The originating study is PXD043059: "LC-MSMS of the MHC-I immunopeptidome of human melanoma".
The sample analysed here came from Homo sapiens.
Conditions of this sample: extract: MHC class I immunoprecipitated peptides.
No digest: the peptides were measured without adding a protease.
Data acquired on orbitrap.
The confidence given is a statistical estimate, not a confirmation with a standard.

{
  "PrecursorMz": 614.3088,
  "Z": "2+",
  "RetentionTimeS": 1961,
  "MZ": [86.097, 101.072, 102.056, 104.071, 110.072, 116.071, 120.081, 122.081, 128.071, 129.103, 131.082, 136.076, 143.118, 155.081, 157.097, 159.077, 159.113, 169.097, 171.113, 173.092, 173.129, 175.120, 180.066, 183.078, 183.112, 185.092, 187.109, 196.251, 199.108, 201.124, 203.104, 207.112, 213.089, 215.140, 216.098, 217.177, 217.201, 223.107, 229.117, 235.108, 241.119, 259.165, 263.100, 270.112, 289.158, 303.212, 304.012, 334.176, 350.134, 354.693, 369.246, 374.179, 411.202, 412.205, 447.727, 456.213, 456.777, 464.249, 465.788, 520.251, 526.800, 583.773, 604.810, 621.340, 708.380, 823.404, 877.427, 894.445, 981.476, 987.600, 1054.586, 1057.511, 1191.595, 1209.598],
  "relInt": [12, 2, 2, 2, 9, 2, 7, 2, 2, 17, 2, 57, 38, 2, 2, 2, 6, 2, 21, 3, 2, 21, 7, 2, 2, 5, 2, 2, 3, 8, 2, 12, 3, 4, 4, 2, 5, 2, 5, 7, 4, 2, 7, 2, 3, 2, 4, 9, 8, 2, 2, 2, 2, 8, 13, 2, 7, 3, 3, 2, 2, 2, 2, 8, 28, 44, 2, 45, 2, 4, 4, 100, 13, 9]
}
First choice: AVYADSGNFKR
Conf.: high
Could also be: none
Elemental formula: C54H82N16O17
Monoisotopic mass: 1226.6044 Da
Error: -1.1 ppm
Intensity explained: 68%
Cleavages seen: 7 of 10
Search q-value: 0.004
Source protein: Protein fem-1 homolog C (FEM1C, Q96JP0)
Position in protein: 346-356
Order not fixed by the main ion series: A1-V2, G7-F9
Assignments:
| m/z | ion |
|---|---|
| 1057.511 | y9+ |
| 136.076 | imm(Y) |
| 894.445 | y8+ |
| 823.404 | y7+ |
| 143.118 | a2+ |
| 708.380 | y6+ |
| 175.120 | y1+ |
| 171.113 | b2+ |
| 447.727 | y8++ |
| 207.112 | int(YA-CO) |
| 334.176 | b3+ |
| 621.340 | y5+ |
| 350.134 | int(YAD) |
| 412.205 | y7++ |
| 235.108 | int(YA) |
| 120.081 | imm(F) |
| 520.251 | y9-H2O++ |
| 877.427 | y8-NH3+ |
| 354.693 | y6++ |
| 303.212 | y2+ |